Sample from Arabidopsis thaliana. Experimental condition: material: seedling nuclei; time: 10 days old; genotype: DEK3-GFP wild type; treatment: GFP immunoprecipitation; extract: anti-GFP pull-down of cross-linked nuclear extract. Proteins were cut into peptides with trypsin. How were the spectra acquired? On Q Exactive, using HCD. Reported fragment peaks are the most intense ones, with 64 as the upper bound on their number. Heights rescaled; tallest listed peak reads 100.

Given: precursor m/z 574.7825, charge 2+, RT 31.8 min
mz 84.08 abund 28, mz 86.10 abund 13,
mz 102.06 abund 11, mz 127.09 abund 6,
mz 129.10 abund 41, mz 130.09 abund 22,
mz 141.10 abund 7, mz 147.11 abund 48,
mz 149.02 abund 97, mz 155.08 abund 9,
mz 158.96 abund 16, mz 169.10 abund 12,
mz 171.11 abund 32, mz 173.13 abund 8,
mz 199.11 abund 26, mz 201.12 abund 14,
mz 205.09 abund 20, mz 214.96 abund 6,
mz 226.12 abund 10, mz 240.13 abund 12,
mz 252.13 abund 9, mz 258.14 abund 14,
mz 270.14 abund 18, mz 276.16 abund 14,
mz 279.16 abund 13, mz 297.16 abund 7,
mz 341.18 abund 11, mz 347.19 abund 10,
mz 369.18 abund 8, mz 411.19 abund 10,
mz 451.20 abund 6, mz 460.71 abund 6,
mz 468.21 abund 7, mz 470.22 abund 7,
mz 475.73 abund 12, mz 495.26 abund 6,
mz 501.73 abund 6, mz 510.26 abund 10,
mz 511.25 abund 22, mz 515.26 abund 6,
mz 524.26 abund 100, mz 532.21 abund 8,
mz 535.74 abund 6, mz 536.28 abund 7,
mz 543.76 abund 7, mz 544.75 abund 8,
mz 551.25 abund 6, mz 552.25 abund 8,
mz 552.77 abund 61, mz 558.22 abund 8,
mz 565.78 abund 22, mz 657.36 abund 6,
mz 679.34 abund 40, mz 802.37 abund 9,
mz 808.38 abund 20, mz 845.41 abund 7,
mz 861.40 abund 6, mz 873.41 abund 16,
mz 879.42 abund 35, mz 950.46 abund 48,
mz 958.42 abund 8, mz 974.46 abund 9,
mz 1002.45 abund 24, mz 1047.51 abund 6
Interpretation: unassigned